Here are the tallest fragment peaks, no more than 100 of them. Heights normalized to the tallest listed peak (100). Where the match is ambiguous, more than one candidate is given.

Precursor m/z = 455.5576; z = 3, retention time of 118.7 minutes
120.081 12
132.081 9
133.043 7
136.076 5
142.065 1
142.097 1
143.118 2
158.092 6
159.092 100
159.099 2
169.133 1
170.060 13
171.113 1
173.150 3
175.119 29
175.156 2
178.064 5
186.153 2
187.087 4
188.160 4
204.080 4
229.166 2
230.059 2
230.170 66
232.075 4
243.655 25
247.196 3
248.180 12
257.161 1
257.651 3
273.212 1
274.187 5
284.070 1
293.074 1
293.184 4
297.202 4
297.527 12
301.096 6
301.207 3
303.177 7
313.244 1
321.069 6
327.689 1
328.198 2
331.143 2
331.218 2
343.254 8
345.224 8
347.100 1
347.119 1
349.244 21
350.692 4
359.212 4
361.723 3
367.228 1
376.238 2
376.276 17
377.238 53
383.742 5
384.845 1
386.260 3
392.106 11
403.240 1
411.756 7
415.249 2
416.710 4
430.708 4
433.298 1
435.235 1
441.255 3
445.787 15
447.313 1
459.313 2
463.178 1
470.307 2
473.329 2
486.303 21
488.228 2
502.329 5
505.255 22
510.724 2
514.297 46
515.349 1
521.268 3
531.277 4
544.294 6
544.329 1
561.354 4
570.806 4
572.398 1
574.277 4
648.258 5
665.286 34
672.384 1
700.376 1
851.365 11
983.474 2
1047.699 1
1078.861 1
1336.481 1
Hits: {"[TMT6plex]-FHWC[Carbamidomethyl]C[Carbamidomethyl]AVR": "99%"}
Calculated monoisotopic mass: 1363.6481 Da
Error: +2.1 ppm
Explained intensity: 65%
Cleavages seen: 7 of 7
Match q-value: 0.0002
Precursor neutral mass: 1363.651 Da
Peak labels:
* 159.092 = immonium W
* 230.170 = tag ion
* 377.238 = b1
* 514.297 = b2
* 665.286 = y5
* 175.119 = y1
* 505.255 = y4
* 349.244 = a1
* 486.303 = a2
* 120.081 = immonium F
* 392.106 = int. C[Carbamidomethyl]C[Carbamidomethyl]A
* 851.365 = y6
* 345.224 = y3
* 133.043 = immonium C(cam)
* 158.092 = y1-NH3
* 321.069 = int. C[Carbamidomethyl]C[Carbamidomethyl]
* 648.258 = y5-NH3
* 274.187 = y2
* 350.692 = b3^2
* 232.075 = int. C[Carbamidomethyl]A
* 204.080 = int. C[Carbamidomethyl]A-CO
* 430.708 = b4^2
* 257.651 = b2^2
* 143.118 = int. AV-CO
* 488.228 = y4-NH3
* 331.143 = int. C[Carbamidomethyl]AV
* 510.724 = b5^2
* 328.198 = y3-NH3
* 171.113 = int. AV
* 672.384 = a3
* 257.161 = y2-NH3
* 347.119 = int. WC[Carbamidomethyl]
* 700.376 = b3
* 293.074 = int. C[Carbamidomethyl]C[Carbamidomethyl]-CO

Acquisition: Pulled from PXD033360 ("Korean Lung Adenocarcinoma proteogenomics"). The sample is from Homo sapiens. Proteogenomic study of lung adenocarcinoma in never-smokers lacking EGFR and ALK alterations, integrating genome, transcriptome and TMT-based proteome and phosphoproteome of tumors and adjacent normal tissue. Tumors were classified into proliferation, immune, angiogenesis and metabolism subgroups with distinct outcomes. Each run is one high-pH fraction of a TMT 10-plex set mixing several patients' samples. Sample details: material: lung tissue; clinical group: never-smoker lung adenocarcinoma without EGFR or ALK alteration; extract: tryptic peptides, high-pH reversed-phase fraction, global proteome; fraction: 19. The proteins underwent trypsin digestion. Measured on Q Exactive (HCD).